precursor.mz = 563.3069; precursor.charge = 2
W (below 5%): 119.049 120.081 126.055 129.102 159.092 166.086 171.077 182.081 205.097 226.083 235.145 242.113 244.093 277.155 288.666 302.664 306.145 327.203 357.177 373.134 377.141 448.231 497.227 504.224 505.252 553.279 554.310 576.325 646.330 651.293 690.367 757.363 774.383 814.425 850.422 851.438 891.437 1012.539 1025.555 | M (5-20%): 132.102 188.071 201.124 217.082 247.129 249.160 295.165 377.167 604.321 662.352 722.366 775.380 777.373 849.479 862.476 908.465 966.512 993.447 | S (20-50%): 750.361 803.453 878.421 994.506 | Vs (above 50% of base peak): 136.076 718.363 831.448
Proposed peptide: RYQGVNLYI
ID confidence: firm, 99%
Modified residues: none; Elemental formula: C52H80N14O14; Calculated monoisotopic mass: 1124.5978 Da; Precursor mass error: +1.2 ppm; Matched intensity: 60%; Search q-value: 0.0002; Protein: Polyadenylate-binding protein 4 (PABPC4, Q13310); Residues: 290-298; Species: Homo sapiens; Residues the ladder does not order: R1-Q3
Marked peaks:
m/z 132.102: y1
m/z 295.165: y2
m/z 448.231: b3
m/z 505.252: b4
m/z 604.321: b5
m/z 302.664: b5²⁺
m/z 718.363: b6
m/z 831.448: b7
m/z 994.506: b8
m/z 277.155: y2-H2O
m/z 814.425: b7-NH3
m/z 576.325: a5
m/z 690.367: a6
m/z 803.453: a7
m/z 966.512: a8
m/z 327.203: VNL internal
m/z 136.076: Y immonium
Likely interfering peptide: SEMRFVQDL, charge 2, m/z 562.77; its peaks: b2 217.082, y2 247.129, b4 504.224, b5 651.293, b6 750.361, b7 878.421, y7 908.465, b8 993.447

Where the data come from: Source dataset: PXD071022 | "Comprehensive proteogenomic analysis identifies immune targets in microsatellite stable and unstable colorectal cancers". Biological source: Homo sapiens. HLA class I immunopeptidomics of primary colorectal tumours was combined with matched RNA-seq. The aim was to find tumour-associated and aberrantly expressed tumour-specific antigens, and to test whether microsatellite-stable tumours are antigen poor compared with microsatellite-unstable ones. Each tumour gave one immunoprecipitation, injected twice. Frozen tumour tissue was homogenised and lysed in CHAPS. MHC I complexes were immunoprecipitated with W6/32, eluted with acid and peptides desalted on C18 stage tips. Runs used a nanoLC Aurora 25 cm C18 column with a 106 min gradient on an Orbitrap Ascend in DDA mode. Sample conditions: material: primary tumor tissue (sigmoid colon); clinical group: colon adenocarcinoma; extract: HLA class I peptides (W6/32 immunoprecipitation). Proteolytic digestion was not part of the sample preparation. The peptides were measured on Orbitrap Ascend.